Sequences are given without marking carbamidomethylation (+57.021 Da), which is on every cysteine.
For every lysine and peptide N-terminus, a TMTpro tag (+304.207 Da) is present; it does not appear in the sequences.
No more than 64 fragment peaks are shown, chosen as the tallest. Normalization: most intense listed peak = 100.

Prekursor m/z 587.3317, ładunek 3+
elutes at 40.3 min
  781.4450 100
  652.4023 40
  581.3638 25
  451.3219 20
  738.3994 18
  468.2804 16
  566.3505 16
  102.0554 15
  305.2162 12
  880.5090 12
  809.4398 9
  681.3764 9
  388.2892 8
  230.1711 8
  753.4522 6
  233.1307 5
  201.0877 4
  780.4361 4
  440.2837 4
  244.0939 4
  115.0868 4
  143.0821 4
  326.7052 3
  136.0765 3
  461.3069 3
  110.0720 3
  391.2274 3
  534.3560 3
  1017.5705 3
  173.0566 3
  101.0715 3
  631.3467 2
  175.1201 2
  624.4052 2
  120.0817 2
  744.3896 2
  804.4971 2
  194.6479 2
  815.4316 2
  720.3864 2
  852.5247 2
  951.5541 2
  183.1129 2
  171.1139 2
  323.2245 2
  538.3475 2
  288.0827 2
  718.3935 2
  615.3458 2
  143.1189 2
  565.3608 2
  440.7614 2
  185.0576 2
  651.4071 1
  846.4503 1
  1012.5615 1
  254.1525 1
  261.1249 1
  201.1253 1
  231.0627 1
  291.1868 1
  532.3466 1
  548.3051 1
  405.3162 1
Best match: YLAEVAAGDDK
How sure: near certain
PTMs: only the fixed ones
Monoisotopic mass: 1758.9649 Da
Cleavages seen: 10 of 10
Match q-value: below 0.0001
Neutral mass: 1758.973 Da
Stretches of unproven order: none
Peak identities: 102.0554 [E immonium]; 115.0868 [internal AA-CO]; 136.0765 [Y immonium]; 143.0821 [internal AA]; 143.1189 [internal VA-CO]; 171.1139 [internal VA]; 173.0566 [internal GD]; 201.0877 [internal AE]; 231.0627 [internal DD]; 244.0939 [internal AGD]; 288.0827 [internal GDD]; 305.2162 [whole tag]; 440.2837 [a1+]; 451.3219 [y1+]; 468.2804 [b1+]; 566.3505 [y2+]; 581.3638 [b2+]; 624.4052 [a3+]; 652.4023 [b3+]; 681.3764 [y3+]; 720.3864 [y4-H2O+]; 738.3994 [y4+]; 753.4522 [a4+]; 781.4450 [b4+]; 809.4398 [y5+]; 852.5247 [a5+]; 880.5090 [b5+]; 951.5541 [b6+]

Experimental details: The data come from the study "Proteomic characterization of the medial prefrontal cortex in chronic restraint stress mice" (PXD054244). Sampled organism(s): Mus musculus. Sample details: material: medial prefrontal cortex. Proteins were cut into peptides with trypsin. Spectrometer: Orbitrap Fusion Lumos.